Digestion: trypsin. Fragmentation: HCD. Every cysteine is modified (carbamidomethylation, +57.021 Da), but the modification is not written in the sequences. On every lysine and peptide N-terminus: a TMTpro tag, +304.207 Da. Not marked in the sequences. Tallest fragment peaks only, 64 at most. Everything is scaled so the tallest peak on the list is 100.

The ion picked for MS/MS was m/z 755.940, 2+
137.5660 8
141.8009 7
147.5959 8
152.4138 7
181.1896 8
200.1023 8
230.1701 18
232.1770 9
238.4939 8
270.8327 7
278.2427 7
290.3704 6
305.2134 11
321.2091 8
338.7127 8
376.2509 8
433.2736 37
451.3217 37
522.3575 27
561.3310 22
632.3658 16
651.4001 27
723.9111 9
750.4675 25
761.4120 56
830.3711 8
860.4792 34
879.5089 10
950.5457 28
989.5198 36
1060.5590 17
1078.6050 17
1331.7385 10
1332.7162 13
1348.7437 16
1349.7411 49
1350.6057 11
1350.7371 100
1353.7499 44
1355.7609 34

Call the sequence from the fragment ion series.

With m/z 755.940 and charge 2+, the precursor has a neutral mass of 1509.865 Da.

Here is the y series, read from the C-terminus and starting from water plus a proton (19.018):
y1 451.3217: +432.3039 = K(+304.21)
y2 522.3575: +71.0358 = A
y3 651.4001: +129.0426 = E
y4 750.4675: +99.0674 = V
y5 879.5089: +129.0414 = E
y6 950.5457: +71.0368 = A
y7 1078.6050: +128.0593 = Q
Whole peptide (MH+) minus the last y ion: 432.27 = Q with the terminal +304.21

b ions: N-terminus first, starting mass one proton (1.007):
b1 433.2736: +432.2663 = Q with the terminal +304.21
b2 561.3310: +128.0574 = Q
b3 632.3658: +71.0348 = A
b4 761.4120: +129.0462 = E
b5 860.4792: +99.0672 = V
b6 989.5198: +129.0406 = E
b7 1060.5590: +71.0392 = A
From the last b ion to the whole peptide (MH+ - H2O): 432.30 = K(+304.21)

The peptide assignment is QQAEVEAK, for which the calculated mass is 1509.865 Da.

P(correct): 0.99
What each peak is: y1 +K 451.32 | y2 +A 522.36 | y3 +E 651.40 | y4 +V 750.47 | y5 +E 879.51 | y6 +A 950.55 | y7 +Q 1078.61 | b1 +Q 433.27 | b2 +Q 561.33 | b3 +A 632.37 | b4 +E 761.41 | b5 +V 860.48 | b6 +E 989.52 | b7 +A 1060.56 | internal QA 200.10 | cleaved tag 305.21